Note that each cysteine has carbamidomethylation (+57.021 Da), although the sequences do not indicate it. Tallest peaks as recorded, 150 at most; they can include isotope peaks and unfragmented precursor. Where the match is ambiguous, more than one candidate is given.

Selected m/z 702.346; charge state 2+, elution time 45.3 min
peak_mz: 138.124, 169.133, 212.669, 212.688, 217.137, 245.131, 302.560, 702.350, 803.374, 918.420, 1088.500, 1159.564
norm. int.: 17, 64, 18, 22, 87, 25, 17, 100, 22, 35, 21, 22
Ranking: {"IMAGLDTPSNGEAK": "90%"}
Mods: none | Theoretical neutral mass: 1402.6762 Da | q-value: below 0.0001 | Observed mass: 1402.677 Da
Peak labels: a2 at 217.137; y9 at 918.420; b2 at 245.131; y8 at 803.374; y12 at 1159.564; y11 at 1088.500

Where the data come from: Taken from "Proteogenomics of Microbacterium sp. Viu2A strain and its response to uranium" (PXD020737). Taxon: Microbacterium sp. Sample details: strain: Viu2A. Enzymatic digestion was performed using trypsin. Instrument = Q Exactive HF.